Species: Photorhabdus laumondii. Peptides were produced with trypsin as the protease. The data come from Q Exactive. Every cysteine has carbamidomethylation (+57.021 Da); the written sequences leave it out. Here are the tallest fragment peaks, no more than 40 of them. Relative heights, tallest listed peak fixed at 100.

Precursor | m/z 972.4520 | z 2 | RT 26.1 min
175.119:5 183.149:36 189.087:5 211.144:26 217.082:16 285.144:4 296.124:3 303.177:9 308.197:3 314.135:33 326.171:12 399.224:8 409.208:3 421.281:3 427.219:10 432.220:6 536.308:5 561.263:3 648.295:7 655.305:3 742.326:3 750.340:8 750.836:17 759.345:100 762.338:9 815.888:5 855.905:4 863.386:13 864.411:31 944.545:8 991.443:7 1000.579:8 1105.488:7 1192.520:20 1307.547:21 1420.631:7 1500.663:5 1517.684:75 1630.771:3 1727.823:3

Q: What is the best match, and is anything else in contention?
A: SEPLPLDSNQTNSEEQR (prob. 99%)

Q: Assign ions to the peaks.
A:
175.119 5 y_1
183.149 36 internal PL-CO
189.087 5 a_2
211.144 26 internal PL
217.082 16 b_2
285.144 4 ?
296.124 3 b_3-H2O
303.177 9 y_2
308.197 3 internal PLP
314.135 33 b_3
326.171 12 internal PLD
399.224 8 a_4
409.208 3 b_4-H2O
421.281 3 internal PLPL
427.219 10 b_4
432.220 6 y_3
536.308 5 internal PLPLD
561.263 3 y_4
648.295 7 y_5
655.305 3 internal PLDSNQ
742.326 3 ?
750.340 8 y_13-H2O++
750.836 17 y_13-NH3++
759.345 100 y_13++
762.338 9 y_6
815.888 5 y_14++
855.905 4 y_15-NH3++
863.386 13 y_7
864.411 31 y_15++
944.545 8 ?
991.443 7 y_8
1000.579 8 ?
1105.488 7 y_9
1192.520 20 y_10
1307.547 21 y_11
1420.631 7 y_12
1500.663 5 y_13-NH3
1517.684 75 y_13
1630.771 3 y_14
1727.823 3 y_15

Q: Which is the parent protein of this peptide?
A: Aspartate--tRNA ligase (aspS, Q7MB41), residues 105 to 121.

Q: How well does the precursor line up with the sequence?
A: The expected m/z is 972.4507, making the error +1.3 ppm.